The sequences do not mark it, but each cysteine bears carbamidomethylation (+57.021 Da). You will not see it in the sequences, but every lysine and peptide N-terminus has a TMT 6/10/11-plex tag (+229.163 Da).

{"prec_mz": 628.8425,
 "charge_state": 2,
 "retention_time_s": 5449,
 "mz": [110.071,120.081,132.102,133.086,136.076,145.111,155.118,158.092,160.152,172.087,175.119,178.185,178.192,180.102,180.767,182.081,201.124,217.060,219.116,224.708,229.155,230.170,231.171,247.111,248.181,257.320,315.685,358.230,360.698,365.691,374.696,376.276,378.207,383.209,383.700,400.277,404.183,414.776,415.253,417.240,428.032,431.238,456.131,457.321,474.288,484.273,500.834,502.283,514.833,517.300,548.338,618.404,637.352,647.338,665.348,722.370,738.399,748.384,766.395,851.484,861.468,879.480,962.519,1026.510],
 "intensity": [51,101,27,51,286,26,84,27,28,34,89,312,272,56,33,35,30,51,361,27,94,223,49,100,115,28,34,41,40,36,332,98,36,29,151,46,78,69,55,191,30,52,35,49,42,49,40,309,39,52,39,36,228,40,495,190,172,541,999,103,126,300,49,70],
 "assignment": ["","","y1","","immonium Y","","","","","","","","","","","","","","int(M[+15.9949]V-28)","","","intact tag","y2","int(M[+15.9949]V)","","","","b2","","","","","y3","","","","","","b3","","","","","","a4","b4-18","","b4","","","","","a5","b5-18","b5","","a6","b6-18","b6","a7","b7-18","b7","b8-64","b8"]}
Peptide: GAGSYTIM[+15.9949]VL (prob. 0.99)
Modifications: oxidation on M8
Chemical formula: C53[13C]4H94N11[15N]O17S
Calculated monoisotopic mass: 1255.6685 Da
Error: +1.5 ppm
Bond coverage: 8 of 9
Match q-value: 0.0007
Species: Homo sapiens
Precursor neutral mass: 1255.670 Da
Peptide ends: one end was not made by the enzyme

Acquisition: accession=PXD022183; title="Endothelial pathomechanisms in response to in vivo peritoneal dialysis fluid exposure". The sample analysed here came from Homo sapiens. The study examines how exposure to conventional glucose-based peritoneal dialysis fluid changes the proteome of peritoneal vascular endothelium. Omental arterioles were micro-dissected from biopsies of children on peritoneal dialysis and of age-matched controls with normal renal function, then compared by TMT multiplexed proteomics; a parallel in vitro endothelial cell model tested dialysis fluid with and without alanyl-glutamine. Micro-dissected arteriolar rings lysed in urea/thiourea/CHAPS buffer, FASP tryptic digestion, TMT 10-plex labelling, pooled, high-pH reverse-phase offline fractionation, low-pH nano-LC-MS/MS with data-dependent top-15 HCD on Orbitrap. Digested with trypsin. Precursors were fragmented using HCD; instrument: Q Exactive.